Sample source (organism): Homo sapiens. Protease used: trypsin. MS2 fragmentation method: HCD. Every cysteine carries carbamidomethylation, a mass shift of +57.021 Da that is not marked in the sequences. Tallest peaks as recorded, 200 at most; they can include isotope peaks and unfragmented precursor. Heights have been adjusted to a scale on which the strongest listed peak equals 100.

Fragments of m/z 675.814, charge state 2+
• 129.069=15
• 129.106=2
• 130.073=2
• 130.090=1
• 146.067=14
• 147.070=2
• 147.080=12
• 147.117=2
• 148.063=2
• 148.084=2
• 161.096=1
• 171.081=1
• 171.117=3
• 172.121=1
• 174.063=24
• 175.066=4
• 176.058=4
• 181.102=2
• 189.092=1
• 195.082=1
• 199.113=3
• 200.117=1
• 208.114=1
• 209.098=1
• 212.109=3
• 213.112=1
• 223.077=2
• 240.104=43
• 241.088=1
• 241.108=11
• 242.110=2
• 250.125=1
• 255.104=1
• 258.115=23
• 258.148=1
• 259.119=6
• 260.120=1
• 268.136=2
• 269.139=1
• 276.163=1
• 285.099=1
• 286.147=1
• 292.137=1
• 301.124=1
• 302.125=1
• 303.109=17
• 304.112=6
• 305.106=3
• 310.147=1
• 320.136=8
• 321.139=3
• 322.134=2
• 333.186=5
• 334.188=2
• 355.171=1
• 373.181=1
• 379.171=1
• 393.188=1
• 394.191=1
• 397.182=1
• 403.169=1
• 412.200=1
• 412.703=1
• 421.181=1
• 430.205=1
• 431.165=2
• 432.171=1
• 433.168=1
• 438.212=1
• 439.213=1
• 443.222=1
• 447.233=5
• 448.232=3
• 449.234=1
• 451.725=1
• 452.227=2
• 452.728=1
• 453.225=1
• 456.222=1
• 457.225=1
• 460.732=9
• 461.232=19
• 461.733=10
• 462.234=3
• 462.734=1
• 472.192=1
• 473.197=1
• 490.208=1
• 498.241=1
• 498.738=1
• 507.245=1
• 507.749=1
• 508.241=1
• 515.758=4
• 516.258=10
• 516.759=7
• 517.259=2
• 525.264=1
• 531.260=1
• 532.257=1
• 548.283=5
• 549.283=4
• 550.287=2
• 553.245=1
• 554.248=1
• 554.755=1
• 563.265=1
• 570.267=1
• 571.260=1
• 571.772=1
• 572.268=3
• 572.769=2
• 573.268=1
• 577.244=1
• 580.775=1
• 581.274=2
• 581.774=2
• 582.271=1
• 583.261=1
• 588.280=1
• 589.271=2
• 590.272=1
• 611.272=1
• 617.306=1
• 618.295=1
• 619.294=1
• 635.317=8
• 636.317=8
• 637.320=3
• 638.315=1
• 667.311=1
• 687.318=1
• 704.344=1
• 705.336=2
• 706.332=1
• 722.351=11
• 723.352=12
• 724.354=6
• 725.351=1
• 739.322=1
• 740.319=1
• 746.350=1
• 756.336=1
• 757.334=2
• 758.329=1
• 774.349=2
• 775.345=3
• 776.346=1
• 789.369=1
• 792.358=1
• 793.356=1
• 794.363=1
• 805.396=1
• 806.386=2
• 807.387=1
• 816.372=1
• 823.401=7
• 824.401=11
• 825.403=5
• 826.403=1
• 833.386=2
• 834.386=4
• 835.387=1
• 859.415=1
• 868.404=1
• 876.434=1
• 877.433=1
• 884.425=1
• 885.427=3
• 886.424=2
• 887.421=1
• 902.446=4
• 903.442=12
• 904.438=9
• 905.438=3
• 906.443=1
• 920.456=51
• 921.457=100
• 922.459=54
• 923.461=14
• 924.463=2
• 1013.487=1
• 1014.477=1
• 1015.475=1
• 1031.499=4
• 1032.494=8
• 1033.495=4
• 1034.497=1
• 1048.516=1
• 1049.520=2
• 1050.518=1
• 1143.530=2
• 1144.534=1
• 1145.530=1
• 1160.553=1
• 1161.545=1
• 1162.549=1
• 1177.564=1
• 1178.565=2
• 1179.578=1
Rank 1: (+42.01)-MEKPTSSTNGEK, tentative, 45%; else MEKPTSSTNGEK(+42.01), doubtful, 15%
The site of the modification is ambiguous.
Precursor neutral mass: 1349.613 Da
Annotated peaks for the first candidate: 412.20 = y8++, 1048.52 = y10+, 1177.56 = y11+, 258.15 = y2-H2O+, 1031.50 = y10-NH3+, 515.76 = y10-H2O++, 516.26 = y10-NH3++, 1160.55 = y11-NH3+, 580.78 = y11-NH3++, 667.31 = prec-NH3++, 412.70 = y8++ M+1, 516.76 = y10-NH3++ M+1, 517.26 = y10-NH3++ M+2